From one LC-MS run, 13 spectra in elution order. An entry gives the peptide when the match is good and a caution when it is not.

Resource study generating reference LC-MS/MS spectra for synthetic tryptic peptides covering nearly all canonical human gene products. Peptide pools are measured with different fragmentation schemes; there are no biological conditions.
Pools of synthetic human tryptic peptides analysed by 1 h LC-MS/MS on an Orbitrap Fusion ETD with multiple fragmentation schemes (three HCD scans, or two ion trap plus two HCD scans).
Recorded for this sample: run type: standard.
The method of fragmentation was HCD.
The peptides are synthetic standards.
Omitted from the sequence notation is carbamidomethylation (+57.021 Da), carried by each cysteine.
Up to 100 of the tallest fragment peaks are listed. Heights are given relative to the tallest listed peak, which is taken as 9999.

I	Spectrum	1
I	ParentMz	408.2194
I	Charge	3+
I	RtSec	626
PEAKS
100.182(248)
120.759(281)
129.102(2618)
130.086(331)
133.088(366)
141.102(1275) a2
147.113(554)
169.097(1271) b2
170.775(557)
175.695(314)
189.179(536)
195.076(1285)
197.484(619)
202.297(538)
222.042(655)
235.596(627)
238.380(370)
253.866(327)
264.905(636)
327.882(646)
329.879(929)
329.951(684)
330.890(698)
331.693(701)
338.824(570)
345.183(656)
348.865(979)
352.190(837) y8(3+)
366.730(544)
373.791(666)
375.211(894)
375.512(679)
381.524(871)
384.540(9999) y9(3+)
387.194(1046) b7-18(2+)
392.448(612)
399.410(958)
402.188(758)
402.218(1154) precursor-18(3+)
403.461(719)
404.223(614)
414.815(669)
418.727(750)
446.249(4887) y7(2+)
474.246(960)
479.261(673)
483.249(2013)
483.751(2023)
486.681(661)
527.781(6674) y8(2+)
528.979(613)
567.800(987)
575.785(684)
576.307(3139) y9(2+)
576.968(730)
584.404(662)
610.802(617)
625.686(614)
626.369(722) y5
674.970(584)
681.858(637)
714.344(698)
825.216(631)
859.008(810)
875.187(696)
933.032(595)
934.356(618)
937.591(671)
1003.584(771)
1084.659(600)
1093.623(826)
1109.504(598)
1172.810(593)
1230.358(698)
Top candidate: APYHQPPTRR, fairly high, 90%
Chemical formula: C54H83N19O14
Cleavages seen: 4 of 9

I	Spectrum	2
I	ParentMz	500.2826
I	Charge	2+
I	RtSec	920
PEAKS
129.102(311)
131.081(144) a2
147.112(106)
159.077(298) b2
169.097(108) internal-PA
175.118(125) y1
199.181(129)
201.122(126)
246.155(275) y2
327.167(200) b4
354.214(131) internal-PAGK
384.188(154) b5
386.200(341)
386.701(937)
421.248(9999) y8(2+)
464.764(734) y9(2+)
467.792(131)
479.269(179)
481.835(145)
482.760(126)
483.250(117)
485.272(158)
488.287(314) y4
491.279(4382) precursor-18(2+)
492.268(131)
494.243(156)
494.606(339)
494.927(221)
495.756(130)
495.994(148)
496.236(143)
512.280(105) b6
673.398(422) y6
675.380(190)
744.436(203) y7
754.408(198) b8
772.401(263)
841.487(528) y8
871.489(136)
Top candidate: ASPAGKLEAR, high, 99%
Chemical formula: C42H74N14O14
Cleavages seen: 8 of 9

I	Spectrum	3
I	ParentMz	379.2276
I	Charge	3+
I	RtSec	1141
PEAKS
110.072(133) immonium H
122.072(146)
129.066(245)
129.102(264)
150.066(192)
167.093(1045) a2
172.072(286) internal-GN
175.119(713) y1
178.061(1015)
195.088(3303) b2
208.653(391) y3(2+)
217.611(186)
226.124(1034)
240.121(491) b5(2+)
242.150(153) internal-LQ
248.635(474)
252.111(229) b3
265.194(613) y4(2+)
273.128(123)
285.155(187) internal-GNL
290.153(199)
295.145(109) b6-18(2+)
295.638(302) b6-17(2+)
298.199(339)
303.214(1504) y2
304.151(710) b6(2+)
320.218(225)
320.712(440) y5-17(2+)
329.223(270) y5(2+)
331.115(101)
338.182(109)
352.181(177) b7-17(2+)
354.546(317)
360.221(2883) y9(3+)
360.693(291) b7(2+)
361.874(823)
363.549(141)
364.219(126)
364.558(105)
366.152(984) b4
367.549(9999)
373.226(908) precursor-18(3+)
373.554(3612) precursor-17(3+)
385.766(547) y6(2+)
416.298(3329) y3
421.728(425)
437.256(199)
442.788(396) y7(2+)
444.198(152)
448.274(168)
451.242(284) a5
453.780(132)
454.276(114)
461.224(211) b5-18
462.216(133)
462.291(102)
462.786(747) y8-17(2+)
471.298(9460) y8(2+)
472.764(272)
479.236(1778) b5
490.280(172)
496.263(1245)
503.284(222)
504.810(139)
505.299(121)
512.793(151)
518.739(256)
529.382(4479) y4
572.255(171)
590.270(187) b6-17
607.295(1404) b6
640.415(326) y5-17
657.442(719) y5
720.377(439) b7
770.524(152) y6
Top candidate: GHGNLQLIKR, high, 99%
Chemical formula: C49H86N18O13
Cleavages seen: 9 of 9

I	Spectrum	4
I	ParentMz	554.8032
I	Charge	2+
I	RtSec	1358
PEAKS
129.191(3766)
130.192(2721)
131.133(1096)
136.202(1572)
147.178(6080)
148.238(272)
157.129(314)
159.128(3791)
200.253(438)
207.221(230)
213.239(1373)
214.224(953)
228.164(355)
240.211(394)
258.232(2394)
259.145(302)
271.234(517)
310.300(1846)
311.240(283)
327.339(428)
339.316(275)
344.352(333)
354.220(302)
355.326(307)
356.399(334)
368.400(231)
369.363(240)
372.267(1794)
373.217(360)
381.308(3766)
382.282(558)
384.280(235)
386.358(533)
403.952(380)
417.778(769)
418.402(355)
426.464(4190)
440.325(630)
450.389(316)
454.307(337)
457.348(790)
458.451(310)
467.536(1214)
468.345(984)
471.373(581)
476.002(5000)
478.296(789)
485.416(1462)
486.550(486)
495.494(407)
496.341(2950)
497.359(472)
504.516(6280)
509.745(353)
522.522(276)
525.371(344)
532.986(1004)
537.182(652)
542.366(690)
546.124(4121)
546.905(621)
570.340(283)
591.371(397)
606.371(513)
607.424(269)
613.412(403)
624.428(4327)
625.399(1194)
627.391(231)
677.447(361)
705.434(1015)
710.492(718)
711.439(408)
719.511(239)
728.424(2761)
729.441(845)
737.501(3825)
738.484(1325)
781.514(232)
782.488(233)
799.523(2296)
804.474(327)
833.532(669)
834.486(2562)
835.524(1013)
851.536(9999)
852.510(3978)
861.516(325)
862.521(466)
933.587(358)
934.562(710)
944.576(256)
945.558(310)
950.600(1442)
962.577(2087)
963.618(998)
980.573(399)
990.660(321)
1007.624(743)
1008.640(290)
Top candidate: TGVNLKDAYK, low, 60%; or anything else, low, 40%

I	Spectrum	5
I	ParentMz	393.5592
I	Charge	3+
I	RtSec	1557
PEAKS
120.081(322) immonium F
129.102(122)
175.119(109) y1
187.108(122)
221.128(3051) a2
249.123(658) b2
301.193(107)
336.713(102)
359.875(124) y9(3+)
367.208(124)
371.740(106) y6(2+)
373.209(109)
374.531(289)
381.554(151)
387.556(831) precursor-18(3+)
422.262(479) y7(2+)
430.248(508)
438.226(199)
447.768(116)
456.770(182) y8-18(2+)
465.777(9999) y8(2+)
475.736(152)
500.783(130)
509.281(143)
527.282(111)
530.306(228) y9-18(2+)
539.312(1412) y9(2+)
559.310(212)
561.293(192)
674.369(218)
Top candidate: TFSTQVALRR, high, 99%
Chemical formula: C51H87N17O15
Cleavages seen: 5 of 9

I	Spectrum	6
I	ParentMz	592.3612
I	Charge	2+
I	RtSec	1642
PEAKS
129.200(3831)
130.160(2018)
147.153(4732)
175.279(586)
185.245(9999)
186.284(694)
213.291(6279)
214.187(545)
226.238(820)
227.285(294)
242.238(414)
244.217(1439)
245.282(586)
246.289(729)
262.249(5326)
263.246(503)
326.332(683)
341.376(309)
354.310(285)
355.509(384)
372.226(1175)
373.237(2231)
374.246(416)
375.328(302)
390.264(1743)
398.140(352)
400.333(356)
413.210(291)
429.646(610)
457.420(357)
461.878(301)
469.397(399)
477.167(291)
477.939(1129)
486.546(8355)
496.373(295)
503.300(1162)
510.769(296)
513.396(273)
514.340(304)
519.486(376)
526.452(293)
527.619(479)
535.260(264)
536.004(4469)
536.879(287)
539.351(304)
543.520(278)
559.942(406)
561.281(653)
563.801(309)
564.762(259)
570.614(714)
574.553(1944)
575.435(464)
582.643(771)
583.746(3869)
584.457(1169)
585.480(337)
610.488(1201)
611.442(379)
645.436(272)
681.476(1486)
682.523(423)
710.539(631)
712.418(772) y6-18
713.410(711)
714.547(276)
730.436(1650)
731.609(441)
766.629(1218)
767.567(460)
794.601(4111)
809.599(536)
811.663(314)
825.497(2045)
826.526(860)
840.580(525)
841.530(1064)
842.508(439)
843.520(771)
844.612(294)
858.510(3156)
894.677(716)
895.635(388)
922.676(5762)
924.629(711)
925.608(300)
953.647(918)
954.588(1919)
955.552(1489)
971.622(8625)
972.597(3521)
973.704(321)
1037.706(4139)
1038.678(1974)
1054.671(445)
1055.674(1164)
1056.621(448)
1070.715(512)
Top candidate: LVLQRALQDK, low, 60%; or anything else, low, 40%

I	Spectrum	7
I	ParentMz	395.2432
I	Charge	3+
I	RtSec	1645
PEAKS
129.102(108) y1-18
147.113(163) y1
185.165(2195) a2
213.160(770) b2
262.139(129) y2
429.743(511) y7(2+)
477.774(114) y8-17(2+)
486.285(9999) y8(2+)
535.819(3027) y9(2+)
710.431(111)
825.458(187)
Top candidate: LVLQRALQDK, high, 99%
Chemical formula: C52H94N16O15
Cleavages seen: 5 of 9

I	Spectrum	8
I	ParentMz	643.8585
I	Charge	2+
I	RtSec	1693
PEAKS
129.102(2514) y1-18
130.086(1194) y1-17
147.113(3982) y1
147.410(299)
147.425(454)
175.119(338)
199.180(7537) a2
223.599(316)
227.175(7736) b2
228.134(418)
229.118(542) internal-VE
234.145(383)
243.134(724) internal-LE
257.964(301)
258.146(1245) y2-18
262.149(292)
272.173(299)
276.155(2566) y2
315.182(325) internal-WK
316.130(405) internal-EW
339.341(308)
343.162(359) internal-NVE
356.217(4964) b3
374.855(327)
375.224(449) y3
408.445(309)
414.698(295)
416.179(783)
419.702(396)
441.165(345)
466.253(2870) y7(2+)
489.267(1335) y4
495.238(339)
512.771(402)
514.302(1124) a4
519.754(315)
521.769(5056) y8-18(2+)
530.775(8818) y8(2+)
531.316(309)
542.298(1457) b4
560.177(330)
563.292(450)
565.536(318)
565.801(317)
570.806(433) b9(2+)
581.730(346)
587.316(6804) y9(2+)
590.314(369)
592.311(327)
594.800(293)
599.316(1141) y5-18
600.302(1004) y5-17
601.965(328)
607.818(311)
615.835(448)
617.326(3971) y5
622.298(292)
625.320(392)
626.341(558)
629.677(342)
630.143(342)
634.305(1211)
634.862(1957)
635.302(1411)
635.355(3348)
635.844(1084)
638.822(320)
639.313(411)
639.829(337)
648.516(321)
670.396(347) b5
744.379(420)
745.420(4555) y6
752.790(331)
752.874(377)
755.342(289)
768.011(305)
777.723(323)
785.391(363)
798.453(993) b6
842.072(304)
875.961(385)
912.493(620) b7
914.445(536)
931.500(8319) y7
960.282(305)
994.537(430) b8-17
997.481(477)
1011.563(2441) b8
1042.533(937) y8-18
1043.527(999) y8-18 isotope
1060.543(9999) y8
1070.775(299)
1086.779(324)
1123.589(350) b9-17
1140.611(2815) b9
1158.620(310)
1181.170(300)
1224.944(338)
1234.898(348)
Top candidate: LLEWKQNVEK, high, 99%
Chemical formula: C59H95N15O17
Cleavages seen: 9 of 9

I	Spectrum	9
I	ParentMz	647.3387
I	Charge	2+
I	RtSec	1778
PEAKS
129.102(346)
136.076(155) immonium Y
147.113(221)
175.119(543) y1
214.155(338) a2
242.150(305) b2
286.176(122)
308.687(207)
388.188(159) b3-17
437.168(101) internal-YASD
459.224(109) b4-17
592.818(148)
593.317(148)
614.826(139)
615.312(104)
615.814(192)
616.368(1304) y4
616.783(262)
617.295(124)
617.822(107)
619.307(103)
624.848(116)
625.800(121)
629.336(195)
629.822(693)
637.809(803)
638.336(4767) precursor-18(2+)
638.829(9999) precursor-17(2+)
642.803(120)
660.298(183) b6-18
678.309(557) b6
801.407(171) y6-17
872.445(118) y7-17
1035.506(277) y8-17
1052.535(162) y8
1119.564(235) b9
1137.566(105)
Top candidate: QIYASDWVRR, fairly high, 90%
Chemical formula: C58H88N18O16
Cleavages seen: 3 of 9

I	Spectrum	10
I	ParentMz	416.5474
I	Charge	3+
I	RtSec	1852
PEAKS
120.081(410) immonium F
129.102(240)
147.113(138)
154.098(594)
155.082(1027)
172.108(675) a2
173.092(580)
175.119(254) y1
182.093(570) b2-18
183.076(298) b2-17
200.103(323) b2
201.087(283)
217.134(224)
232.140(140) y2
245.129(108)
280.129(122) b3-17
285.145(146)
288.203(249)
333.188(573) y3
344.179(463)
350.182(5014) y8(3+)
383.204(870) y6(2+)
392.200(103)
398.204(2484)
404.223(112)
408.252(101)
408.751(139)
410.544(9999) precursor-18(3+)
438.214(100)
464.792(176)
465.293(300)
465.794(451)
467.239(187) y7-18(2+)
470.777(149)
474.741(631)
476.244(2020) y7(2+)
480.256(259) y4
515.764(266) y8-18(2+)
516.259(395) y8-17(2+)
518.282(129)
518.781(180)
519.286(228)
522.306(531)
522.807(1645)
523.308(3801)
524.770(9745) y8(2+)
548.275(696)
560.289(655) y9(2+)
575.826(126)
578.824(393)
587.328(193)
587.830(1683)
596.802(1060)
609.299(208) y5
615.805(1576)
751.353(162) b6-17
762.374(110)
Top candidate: QAPWREFTGR, high, 99%
Chemical formula: C56H82N18O15
Cleavages seen: 9 of 9

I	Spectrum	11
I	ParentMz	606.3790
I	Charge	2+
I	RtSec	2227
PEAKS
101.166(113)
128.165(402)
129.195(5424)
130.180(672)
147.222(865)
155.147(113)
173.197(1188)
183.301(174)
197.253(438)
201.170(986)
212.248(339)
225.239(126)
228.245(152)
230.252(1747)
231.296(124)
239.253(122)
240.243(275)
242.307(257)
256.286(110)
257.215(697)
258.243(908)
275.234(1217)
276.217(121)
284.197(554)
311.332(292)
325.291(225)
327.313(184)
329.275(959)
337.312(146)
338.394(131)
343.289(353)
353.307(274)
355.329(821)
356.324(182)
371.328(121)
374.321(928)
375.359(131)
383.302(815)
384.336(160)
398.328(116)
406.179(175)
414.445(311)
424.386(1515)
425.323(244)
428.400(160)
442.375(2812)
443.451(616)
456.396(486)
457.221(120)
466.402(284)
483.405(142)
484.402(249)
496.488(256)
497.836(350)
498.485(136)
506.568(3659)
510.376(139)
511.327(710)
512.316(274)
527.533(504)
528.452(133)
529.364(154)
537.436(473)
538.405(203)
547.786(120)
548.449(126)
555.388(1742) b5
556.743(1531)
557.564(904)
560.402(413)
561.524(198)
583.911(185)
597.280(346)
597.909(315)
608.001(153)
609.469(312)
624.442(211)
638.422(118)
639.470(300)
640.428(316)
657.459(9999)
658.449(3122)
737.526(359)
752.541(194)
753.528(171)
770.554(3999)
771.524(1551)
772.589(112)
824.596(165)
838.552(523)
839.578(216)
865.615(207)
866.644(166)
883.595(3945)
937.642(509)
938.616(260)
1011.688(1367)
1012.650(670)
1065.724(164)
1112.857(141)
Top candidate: VTKLIPWVQK, low, 60%; or anything else, low, 40%

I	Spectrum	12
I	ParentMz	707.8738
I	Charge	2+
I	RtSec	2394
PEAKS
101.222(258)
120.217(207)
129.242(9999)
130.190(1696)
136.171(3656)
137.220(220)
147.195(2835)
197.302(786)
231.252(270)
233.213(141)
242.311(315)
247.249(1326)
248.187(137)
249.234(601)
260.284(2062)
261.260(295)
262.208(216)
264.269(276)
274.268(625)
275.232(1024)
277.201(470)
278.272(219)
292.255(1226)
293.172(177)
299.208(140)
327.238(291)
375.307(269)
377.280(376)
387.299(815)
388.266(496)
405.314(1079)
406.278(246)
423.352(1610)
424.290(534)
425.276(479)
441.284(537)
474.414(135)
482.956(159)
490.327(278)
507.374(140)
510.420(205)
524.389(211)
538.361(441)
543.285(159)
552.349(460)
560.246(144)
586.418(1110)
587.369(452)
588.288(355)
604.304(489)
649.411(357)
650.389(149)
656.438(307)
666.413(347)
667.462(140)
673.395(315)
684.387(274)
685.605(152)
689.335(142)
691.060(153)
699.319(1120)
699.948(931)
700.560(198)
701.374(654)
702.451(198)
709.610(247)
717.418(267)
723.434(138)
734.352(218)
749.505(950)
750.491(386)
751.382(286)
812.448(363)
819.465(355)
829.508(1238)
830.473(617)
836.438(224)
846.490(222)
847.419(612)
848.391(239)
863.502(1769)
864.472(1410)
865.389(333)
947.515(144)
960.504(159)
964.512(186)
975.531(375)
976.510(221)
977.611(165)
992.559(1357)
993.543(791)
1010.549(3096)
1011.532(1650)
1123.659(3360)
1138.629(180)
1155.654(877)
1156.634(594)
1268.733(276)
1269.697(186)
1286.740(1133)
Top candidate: KYLFNYYYLK, low, 60%; or anything else, low, 40%

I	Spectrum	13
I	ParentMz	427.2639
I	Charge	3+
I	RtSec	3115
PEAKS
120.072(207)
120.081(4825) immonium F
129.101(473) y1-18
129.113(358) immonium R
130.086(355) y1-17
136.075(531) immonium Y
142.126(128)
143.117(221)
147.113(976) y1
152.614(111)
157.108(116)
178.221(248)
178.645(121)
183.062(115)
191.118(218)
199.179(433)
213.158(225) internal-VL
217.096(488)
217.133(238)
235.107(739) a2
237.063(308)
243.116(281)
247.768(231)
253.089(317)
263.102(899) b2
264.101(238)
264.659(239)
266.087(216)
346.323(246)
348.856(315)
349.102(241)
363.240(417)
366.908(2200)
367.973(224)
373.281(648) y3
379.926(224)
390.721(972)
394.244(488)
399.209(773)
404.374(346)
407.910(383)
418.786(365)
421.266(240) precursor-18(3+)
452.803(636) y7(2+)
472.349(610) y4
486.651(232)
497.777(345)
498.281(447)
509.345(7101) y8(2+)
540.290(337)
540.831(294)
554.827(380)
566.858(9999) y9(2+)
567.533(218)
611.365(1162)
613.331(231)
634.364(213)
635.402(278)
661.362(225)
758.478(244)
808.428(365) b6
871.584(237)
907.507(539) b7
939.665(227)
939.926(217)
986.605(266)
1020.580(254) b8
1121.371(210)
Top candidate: FDIRLYVLLK, high, 99%
Chemical formula: C63H102N14O14
Cleavages seen: 7 of 9